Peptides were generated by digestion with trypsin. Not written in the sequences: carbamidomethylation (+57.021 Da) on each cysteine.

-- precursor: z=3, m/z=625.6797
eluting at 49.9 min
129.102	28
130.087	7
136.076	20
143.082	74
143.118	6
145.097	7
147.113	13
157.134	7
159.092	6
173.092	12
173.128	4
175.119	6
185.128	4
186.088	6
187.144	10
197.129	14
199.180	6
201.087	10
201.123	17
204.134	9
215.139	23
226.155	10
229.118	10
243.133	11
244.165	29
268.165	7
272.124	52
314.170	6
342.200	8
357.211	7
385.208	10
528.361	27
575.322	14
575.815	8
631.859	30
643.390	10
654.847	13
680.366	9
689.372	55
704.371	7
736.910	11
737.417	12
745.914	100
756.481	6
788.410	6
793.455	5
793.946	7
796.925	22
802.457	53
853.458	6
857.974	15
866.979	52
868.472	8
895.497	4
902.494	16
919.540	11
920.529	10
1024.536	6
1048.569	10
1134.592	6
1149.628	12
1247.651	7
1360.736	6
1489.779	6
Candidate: AAEILDLTEYLDRKPK
Certainty: 99%
Molecular formula: C84H139N21O27
Mass error: +1.2 ppm
Intensity explained: 82%
Backbone bonds with an ion: 14 of 15
Observed mass: 1874.017 Da
Stretches of unproven order: R13-K14
Matched peaks:
| m/z | ion |
|---|---|
| 147.113 | y1 |
| 244.165 | y2 |
| 528.361 | y4 |
| 643.390 | y5 |
| 756.481 | y6 |
| 919.540 | y7 |
| 1048.569 | y8 |
| 1149.628 | y9 |
| 575.322 | y9^2 |
| 631.859 | y10^2 |
| 689.372 | y11^2 |
| 745.914 | y12^2 |
| 802.457 | y13^2 |
| 866.979 | y14^2 |
| 902.494 | y15^2 |
| 143.082 | b2 |
| 272.124 | b3 |
| 385.208 | b4 |
| 129.102 | y1-H2O |
| 130.087 | y1-NH3 |
| 226.155 | y2-H2O |
| 680.366 | y11-H2O^2 |
| 736.910 | y12-H2O^2 |
| 793.455 | y13-H2O^2 |
| 793.946 | y13-NH3^2 |
| 857.974 | y14-H2O^2 |
| 357.211 | a4 |
| 173.092 | internal-AE-CO |
| 187.144 | internal-LT-CO |
| 197.129 | internal-LT-H2O |
| 201.087 | internal-AE |
| 201.123 | internal-LD-CO |
| 215.139 | internal-LT |
| 229.118 | internal-LD |
| 243.133 | internal-EI |
| 314.170 | internal-AEI |
| 342.200 | internal-ILD |
| 136.076 | imm Y |
| 737.417 | y12-H2O^2+i |